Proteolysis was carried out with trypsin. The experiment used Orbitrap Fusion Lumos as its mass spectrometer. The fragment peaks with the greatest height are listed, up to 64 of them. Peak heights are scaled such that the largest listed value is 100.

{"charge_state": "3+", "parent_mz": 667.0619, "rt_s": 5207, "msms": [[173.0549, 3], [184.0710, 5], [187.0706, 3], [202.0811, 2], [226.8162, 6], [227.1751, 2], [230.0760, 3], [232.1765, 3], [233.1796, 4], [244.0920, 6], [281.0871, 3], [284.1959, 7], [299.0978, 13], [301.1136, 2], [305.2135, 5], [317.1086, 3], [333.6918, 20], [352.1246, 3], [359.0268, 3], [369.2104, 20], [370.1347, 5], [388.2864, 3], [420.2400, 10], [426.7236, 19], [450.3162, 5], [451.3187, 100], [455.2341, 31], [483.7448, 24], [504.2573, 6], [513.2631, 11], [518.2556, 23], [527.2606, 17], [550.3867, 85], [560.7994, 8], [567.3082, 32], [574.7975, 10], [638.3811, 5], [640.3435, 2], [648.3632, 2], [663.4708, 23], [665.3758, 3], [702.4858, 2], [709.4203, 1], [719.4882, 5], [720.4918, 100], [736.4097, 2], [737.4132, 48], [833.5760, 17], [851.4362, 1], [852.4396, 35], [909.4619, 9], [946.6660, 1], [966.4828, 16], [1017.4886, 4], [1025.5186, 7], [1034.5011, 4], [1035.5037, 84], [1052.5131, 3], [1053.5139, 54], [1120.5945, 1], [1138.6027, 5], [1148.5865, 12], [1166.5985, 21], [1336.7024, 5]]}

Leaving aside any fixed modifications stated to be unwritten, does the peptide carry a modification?
Yes. To be listed: a TMTpro tag on the N-terminus and a TMTpro tag on K14.

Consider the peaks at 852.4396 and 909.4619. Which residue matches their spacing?
It works out to 57.0223, which fits glycine (G) (residue mass 57.0215).

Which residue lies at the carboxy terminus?
Lysine [K].

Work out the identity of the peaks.
y1 +K(tmtpro) 451.3187, y2 +V 550.3867, y3 +L 663.4708, y4 +G 720.4918, y5 +I 833.5760, y6 +L 946.6660, b1 +(tmtpro)-D 420.2400, b2 +F 567.3082, b4 +VA 737.4132, b5 +D 852.4396, b6 +G 909.4619, b7 +G 966.4828, b8 +S 1053.5139, b9 +L 1166.5985, b11 +IG 1336.7024, y4-H2O 702.4858, b3-H2O 648.3632, b8-H2O 1035.5037, b9-H2O 1148.5865, a3 638.3811, a4 709.4203, a8 1025.5186, a9 1138.6027, int(DG) 173.0549, int(GGS-H2O) 184.0710, int(AD) 187.0706, int(GGS) 202.0811, int(LI) 227.1751, int(DGG) 230.0760, int(ADG) 244.0920, int(LIG) 284.1959, int(ADGG) 301.1136, int(DGGS) 317.1086, intact tag 305.2135

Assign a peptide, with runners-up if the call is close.
(tmtpro)-DFVADGGSLIGLVK(tmtpro)
Confidence: 0.99
Alternative assignments: none

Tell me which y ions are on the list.
y1, y2, y3, y4, y5 and y6.

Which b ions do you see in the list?
b1, b2, b4, b5, b6, b7, b8, b9 and b11.

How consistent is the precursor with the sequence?
m/z calculated: 667.0622. Resulting error: -0.4 ppm.

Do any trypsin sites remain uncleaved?
Missed sites: 0.